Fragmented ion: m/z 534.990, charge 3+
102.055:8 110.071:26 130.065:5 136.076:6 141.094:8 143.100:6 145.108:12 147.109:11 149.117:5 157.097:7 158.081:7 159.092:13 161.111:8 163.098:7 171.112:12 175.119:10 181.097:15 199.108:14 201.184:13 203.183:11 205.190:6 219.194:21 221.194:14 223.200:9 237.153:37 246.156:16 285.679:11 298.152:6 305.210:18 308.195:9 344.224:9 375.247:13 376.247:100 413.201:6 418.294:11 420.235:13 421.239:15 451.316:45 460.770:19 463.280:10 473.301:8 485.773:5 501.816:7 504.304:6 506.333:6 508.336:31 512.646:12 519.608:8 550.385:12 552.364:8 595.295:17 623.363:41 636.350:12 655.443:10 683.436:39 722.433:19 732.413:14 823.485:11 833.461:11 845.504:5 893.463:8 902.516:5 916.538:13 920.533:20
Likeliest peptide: [iTRAQ8plex]-APPLPTVDGK[iTRAQ8plex]
Est. probability: 99%
Modified residues: an iTRAQ 8-plex tag on the N-terminus and an iTRAQ 8-plex tag on K10; Calculated mass: 1601.9602 Da; Explained intensity: 43%; Bond coverage: 8 of 9; Protein: ATP-dependent Clp protease proteolytic subunit (PTTT1_LOCUS48121, A0A8J9X9F4); Position in protein: 14-23; Organism: Phaeodactylum tricornutum; Neutral mass: 1601.948 Da
Fragment ions: 451.316 (y1), 508.336 (y2), 623.363 (y3), 722.433 (y4), 823.485 (y5), 920.533 (y6), 460.770 (y6(2+)), 376.247 (b1), 473.301 (b2), 683.436 (b4), 246.156 (y2-NH3(2+)), 902.516 (y6-H2O), 655.443 (a4), 308.195 (int PPL), 413.201 (int PTVD), 305.210 (whole tag)

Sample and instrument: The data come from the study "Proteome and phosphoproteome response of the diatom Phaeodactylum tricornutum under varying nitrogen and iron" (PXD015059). The sample comes from Phaeodactylum tricornutum. Conditions of this sample: material: cells. Enzymatic digestion was performed using trypsin. Mass spectrometer: LTQ Orbitrap Velos.